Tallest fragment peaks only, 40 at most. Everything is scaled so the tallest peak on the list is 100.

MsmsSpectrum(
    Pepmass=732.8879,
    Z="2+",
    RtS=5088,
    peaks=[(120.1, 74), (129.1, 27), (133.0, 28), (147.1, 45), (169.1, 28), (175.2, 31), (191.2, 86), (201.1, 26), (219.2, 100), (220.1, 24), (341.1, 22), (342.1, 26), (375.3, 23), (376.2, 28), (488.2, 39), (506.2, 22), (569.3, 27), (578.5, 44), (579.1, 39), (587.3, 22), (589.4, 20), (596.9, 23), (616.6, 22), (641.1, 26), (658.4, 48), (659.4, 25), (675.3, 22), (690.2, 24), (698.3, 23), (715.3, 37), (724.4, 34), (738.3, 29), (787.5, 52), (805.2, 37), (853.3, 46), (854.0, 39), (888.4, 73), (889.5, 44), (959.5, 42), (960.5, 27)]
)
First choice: AFEGTATEAVLISR - 99%
Modified residues: none; Molecular formula: C64H105N17O22; Precursor mass error: -0.5 ppm; Matched intensity: 52%; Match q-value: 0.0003; Species: Mus musculus; Measured neutral mass: 1463.761 Da; Order not shown by the fragments: A1-F2, E3-T5, V10-L11, I12-S13
Annotation: 120.1 is F immonium, 175.2 is y1, 191.2 is a2, 201.1 is b2-H2O, 219.2 is b2, 375.3 is y3, 488.2 is y4 or b5-H2O, 506.2 is b5, 569.3 is y5-H2O, 587.3 is y5, 658.4 is y6, 659.4 is y6 13C, 787.5 is y7, 888.4 is y8, 889.5 is y8 13C, 959.5 is y9, 960.5 is y9 13C

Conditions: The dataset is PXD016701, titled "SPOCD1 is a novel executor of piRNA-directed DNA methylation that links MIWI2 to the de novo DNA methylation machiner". Organism: Mus musculus. Conditions of this sample: material: foetal testis; time: embryonic day 16.5; genotype: wild type; treatment: benzonase; extract: anti-HA immunoprecipitation. enzyme=trypsin. Note that the data were acquired on Orbitrap Fusion Lumos with HCD fragmentation. Fragment tolerance: 0.5 m/z.